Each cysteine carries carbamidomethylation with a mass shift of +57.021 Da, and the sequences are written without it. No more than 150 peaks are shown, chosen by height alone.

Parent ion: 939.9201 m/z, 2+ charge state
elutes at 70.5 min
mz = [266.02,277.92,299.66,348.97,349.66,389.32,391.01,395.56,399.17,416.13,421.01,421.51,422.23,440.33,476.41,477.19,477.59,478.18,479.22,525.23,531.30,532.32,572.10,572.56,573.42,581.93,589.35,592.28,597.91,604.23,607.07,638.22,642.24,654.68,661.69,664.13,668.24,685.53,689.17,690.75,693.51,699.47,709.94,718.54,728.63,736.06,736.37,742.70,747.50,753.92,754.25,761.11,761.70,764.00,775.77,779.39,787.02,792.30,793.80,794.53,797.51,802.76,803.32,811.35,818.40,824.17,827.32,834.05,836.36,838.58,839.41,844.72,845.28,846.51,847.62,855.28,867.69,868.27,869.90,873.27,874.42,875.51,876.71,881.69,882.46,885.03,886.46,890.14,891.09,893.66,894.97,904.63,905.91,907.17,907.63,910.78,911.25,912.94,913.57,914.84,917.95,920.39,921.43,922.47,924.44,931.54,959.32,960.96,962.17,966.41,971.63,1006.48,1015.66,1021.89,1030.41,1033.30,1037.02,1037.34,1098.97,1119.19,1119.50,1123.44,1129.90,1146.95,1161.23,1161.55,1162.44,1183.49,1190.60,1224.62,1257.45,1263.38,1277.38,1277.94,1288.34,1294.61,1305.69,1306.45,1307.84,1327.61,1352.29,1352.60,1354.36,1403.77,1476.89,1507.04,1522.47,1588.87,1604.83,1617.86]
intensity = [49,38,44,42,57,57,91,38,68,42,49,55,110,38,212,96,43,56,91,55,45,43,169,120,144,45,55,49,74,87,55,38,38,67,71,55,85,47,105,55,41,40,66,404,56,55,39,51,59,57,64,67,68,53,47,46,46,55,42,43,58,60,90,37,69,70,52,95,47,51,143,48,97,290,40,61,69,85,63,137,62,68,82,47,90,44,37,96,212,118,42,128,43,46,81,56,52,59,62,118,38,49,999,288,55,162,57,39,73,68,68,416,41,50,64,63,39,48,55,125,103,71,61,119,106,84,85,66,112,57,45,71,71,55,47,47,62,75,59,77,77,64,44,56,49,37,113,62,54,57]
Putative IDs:
#1 DQLGCDALCQGGQTSLR, probability 0.99
Modified residues: only the fixed ones; Molecular formula: C73H123N25O29S2; Precursor error: -5.5 ppm; Cleavages seen: 10 of 16; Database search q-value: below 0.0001; Source protein: Major facilitator superfamily (MFS) profile domain-containing protein (AB1Y20_016803, A0AB34IB50); Protein's organism: Prymnesium parvum; Residues the ladder does not order: Q2-L3, G4-C5, T14-R17
Identified fragments:
476.41  y4
604.23  y5
689.17  b6
718.54  y7
846.51  y8
847.62  y8 iso1
855.28  b8-H2O
873.27  b8
874.42  b8 iso1
882.46  y16(2+)
1006.48  y9
1033.30  b9
1119.50  y10
1161.23  b10
1190.60  y11
1257.45  b12-H2O
1305.69  y12
1522.47  y14

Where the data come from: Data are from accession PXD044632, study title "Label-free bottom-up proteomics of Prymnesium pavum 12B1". Organism of origin: Prymnesium parvum. Experimental condition: strain: 12B1; material: lyophilized cell pellet; extract: tryptic peptides (urea/SDS lysate). Proteins were cut into peptides with trypsin. The spectra come from Orbitrap Fusion, and fragmentation was by CID. Expect fragment mass errors of up to 0.5 m/z.